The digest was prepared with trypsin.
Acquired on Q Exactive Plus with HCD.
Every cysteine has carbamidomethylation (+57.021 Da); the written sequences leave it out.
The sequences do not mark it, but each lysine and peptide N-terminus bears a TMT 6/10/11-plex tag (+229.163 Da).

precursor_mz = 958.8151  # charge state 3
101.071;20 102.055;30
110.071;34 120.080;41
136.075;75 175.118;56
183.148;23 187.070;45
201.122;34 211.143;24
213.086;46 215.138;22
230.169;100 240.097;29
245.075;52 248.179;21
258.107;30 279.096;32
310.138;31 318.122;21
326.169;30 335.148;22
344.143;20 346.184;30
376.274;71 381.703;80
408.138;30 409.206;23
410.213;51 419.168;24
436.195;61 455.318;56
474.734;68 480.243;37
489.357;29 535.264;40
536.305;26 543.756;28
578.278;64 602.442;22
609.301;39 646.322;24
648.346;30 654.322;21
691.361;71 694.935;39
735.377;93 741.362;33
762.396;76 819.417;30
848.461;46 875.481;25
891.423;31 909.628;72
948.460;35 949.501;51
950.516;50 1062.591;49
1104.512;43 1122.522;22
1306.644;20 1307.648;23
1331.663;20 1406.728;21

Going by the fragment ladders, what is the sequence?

The uncharged mass of the precursor at m/z 958.8151 (3+) is 2873.423 Da.

The y series goes from the C-terminus, and its starting value is water plus a proton (19.018):
y1 175.118: +156.100 = R
y2 335.148: +160.030 = C(+57.02)
y3 436.195: +101.047 = T
y4 535.264: +99.069 = V
y5 648.346: +113.082 = L/I
y6 735.377: +87.031 = S
y7 848.461: +113.084 = L/I
y8 949.501: +101.040 = T
y9 1062.591: +113.090 = L/I
Remainder from the last y ion to MH+: 1811.84 = residues not identified by this step

The b ions, taken from the N-terminus, build up from a proton (1.007):
b? 578.278: +577.271 = residues not identified by this step
b? 691.361: +113.083 = L/I
b? 762.396: +71.035 = A
b? 819.417: +57.021 = G
b? 948.460: +129.043 = E
b? 1122.522: +174.062 = perhaps S + S
b? 1306.644: +184.122 = a mass that would fit A + L/I

From b 1306.644, y 1062.591 and the neutral mass: 506.20 = residues not identified by this step

Sequence with mass gaps: [gap 577.271]LAGE[gap 174.062][gap 184.122][gap 506.20]LTLSLVTCR. L = Leu or Ile.

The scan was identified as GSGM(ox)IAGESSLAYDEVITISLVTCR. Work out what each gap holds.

The gap of 577.271 is (tmt)-GSGM(ox), calculated 577.273.
The gap of 174.062 is SS, calculated 174.064.
The gap of 184.122 is LA, calculated 184.121.
The gap of 506.20 is YDEV, calculated 506.201.
Calculated mass 2873.435 Da; observed 2873.423 Da.

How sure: very strong, 99%
Fragment matches: 102.055 (immonium E), 136.075 (immonium Y), 175.118 (y1), 230.169 (intact tag), 240.097 (int(AGE-H2O)), 258.107 (int(AGE)), 318.122 (y2-NH3), 335.148 (y2), 344.143 (int(DEV)), 408.138 (int(YDE)), 419.168 (y3-NH3), 436.195 (y3), 535.264 (y4), 578.278 (b4), 648.346 (y5), 691.361 (b5), 735.377 (y6), 762.396 (b6), 819.417 (b7), 848.461 (y7), 948.460 (b8), 949.501 (y8), 1062.591 (y9), 1104.512 (b10-H2O), 1122.522 (b10), 1306.644 (b12), 1307.648 (b12 13C)